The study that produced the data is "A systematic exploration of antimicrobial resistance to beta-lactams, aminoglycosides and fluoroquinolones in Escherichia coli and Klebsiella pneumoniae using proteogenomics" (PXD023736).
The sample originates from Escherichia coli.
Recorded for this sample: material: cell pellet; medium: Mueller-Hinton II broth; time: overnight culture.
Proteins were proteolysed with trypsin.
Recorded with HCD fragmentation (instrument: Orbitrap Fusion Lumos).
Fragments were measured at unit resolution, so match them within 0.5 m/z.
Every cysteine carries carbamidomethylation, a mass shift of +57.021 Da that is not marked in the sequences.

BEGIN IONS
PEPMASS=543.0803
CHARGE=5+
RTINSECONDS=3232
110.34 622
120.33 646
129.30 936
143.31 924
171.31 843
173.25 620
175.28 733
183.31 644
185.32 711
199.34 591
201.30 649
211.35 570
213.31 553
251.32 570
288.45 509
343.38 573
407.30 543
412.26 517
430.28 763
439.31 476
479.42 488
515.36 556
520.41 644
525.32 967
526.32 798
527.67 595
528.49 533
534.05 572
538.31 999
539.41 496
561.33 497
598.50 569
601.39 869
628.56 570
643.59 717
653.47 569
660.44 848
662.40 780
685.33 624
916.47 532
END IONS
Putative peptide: HITSVM(+15.99)VADGDHLLGVLHM(+15.99)HDLLR
Conf.: strong, 90%
PTMs: oxidation on M6 and oxidation on M19
Chemical formula: C117H191N35O35S2
Calculated monoisotopic mass: 2710.3683 Da
Mass error: -1.2 ppm
Source protein: Arabinose 5-phosphate isomerase KdsD (kdsD, Q8X9J0)
Protein positions: 301-324
Protein's organism: Escherichia coli
Observed mass: 2710.365 Da
What each peak is:
175.28: y1
251.32: b2
288.45: y2
343.38: b6^2+
439.31: b4
538.31: b5
643.59: y17^3+
653.47: y5
685.33: b6